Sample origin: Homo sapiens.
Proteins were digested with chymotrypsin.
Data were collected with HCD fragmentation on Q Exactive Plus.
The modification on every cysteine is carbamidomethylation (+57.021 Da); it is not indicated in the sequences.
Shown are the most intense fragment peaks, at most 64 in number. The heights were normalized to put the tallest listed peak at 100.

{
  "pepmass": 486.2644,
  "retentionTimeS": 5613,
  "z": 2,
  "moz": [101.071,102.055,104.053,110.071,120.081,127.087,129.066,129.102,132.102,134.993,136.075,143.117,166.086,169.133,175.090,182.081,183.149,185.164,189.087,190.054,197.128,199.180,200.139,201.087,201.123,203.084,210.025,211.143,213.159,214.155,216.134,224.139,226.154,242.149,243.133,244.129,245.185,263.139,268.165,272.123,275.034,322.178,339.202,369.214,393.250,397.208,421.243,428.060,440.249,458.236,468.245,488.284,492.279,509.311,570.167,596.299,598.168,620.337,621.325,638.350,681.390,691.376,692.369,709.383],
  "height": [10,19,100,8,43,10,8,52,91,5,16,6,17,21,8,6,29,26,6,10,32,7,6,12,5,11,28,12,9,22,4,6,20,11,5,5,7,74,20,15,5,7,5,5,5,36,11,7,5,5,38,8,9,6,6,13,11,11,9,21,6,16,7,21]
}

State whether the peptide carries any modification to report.
No modifications to list.

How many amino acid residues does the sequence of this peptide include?
Residue count: 9.

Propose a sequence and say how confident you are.
QLPVAEAML (confidence 0.99)

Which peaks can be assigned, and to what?
101.071 = a1, 102.055 = immonium E, 104.053 = immonium M, 132.102 = y1, 169.133 = internal PV-CO, 175.090 = internal AM-CO, 183.149 = internal LP-CO, 197.128 = internal PV, 201.087 = internal AE, 203.084 = internal AM, 211.143 = internal LP, 214.155 = a2, 224.139 = b2-H2O, 242.149 = b2, 263.139 = y2, 268.165 = internal PVA, 272.123 = internal AEA, 322.178 = b3-NH3, 339.202 = b3, 397.208 = internal PVAE, 421.243 = b4-NH3, 468.245 = internal PVAEA, 492.279 = b5-NH3, 509.311 = b5, 620.337 = b6-H2O, 621.325 = b6-NH3, 638.350 = b6, 681.390 = a7, 691.376 = b7-H2O, 709.383 = b7

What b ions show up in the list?
b2, b3, b5, b6 and b7.

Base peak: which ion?
The peak at m/z 104.053 belongs to immonium M, i.e. the immonium ion of methionine.

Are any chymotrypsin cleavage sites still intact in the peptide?
It has none.

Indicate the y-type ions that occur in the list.
y1 and y2.